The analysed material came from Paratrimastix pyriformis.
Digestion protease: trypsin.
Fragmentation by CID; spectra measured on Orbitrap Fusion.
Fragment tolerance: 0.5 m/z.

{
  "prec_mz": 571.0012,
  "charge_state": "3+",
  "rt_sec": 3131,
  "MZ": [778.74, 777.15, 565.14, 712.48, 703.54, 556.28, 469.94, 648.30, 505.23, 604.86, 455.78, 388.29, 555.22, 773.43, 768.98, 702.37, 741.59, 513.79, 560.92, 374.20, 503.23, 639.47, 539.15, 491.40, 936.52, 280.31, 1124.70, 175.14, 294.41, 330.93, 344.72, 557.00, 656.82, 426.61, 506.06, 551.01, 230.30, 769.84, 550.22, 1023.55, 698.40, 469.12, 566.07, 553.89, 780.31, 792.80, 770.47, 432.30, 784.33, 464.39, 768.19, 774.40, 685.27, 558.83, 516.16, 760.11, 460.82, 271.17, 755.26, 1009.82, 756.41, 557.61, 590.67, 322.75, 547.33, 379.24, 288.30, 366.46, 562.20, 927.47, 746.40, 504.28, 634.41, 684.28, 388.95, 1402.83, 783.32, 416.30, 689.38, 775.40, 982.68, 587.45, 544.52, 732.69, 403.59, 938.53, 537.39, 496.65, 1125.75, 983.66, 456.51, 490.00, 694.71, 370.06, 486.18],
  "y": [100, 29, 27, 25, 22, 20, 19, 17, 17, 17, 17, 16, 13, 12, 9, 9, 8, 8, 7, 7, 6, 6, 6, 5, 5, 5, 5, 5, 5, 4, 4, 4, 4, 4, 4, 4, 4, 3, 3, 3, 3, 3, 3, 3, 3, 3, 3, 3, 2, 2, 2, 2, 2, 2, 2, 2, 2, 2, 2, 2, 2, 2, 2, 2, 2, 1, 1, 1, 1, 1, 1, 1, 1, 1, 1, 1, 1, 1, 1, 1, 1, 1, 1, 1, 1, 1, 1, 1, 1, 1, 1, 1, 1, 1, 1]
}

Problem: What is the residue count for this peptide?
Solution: 11 residues in total.

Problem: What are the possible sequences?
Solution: [+229.1629]-K[+229.1629]TSYAQASQLR (confidence 99%)

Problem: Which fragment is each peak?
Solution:
175.14,y1+
294.41,b1++
344.72,b2++
388.29,b3++
469.94,b4++
505.23,b5++
553.89,y10-H2O++
556.28,y5-H2O+
565.14,parent-H2O+++
604.86,b7++
639.47,b8-H2O++
648.30,b8++
702.37,y6+
703.54,b9-H2O++
712.48,b9++
768.98,b10++
773.43,y7+
774.40,y7+ iso1
936.52,y8+
1023.55,y9+
1124.70,y10+
1125.75,y10+ iso1